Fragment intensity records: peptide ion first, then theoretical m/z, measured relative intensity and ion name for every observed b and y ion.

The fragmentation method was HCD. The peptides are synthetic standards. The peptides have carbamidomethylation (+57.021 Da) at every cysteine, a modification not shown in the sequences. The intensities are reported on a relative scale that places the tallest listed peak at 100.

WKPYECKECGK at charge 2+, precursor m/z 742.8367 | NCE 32
• 147.113 / 2 <y1>
• 204.134 / 2 <y2>
• 315.182 / 12 <b2>
• 364.165 / 5 <y3>
• 391.170 / 1 <y6^2>
• 493.208 / 4 <y4>
• 537.223 / 3 <y8^2>
• 585.750 / 39 <y9^2>
• 621.302 / 4 <y5>
• 649.797 / 12 <y10^2>
• 704.340 / 1 <b5>
• 781.333 / 10 <y6>
• 910.376 / 9 <y7>
• 1073.439 / 8 <y8>
• 1170.492 / 100 <y9>

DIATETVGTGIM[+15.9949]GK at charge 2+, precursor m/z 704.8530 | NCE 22
• 147.113 / 3 <y1>
• 204.134 / 15 <y2>
• 229.118 / 31 <b2>
• 300.155 / 23 <b3>
• 351.170 / 14 <y3>
• 401.203 / 18 <b4>
• 464.254 / 5 <y4>
• 504.755 / 2 <y10^2>
• 521.275 / 20 <y5>
• 530.246 / 9 <b5>
• 555.279 / 9 <y11^2>
• 590.798 / 19 <y12^2>
• 622.323 / 17 <y6>
• 631.293 / 12 <b6>
• 679.344 / 100 <y7>
• 730.362 / 10 <b7>
• 778.413 / 31 <y8>
• 787.383 / 5 <b8>
• 879.460 / 41 <y9>
• 888.431 / 5 <b9>
• 945.452 / 2 <b10>
• 1008.503 / 26 <y10>
• 1058.536 / 4 <b11>
• 1109.551 / 30 <y11>
• 1180.588 / 20 <y12>
• 1205.572 / 4 <b12>

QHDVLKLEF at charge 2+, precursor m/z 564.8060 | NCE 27
• 166.086 / 88 <y1>
• 266.125 / 28 <b2>
• 295.129 / 25 <y2>
• 381.152 / 12 <b3>
• 408.213 / 25 <y3>
• 480.220 / 13 <b4>
• 482.267 / 42 <b8^2>
• 500.777 / 63 <y8^2>
• 536.308 / 72 <y4>
• 593.304 / 29 <b5>
• 649.392 / 70 <y5>
• 721.399 / 12 <b6>
• 748.460 / 25 <y6>
• 834.483 / 9 <b7>
• 863.487 / 100 <y7>
• 963.526 / 8 <b8>